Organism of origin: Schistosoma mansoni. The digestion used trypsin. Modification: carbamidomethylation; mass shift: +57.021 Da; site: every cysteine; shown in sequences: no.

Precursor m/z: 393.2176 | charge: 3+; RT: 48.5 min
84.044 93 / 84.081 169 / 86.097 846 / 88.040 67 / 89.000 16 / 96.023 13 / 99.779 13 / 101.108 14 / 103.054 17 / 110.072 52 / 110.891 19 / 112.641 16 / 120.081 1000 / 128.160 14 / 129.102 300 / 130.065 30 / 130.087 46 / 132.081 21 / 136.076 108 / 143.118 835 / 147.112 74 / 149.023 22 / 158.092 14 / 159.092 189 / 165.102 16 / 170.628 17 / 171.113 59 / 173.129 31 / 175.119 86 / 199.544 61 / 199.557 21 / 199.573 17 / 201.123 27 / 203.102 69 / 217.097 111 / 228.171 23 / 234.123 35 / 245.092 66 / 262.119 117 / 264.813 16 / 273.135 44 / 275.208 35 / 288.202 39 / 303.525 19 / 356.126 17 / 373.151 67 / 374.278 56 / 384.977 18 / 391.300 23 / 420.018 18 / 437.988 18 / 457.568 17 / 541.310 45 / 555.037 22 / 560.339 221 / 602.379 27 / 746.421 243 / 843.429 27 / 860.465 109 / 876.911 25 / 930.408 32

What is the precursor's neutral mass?
A neutral mass of 1176.631 Da follows from (m/z − 1.00728) × 3.

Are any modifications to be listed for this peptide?
Negative.

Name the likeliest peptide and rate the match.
{"GLFNWGEVKK": "confident, 99%"}

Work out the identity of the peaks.
84.044 = imm. E-H2O; 84.081 = imm. K-NH3; 86.097 = imm. L/I; 101.108 = imm. K; 120.081 = imm. F; 129.102 = y1-H2O; 130.087 = y1-NH3; 143.118 = a2; 147.112 = y1; 159.092 = imm. W; 171.113 = b2; 228.171 = internal VK; 234.123 = internal FN-CO; 262.119 = internal FN; 275.208 = y2; 373.151 = internal WGE; 374.278 = y3; 560.339 = y5; 746.421 = y6; 843.429 = y7-NH3; 860.465 = y7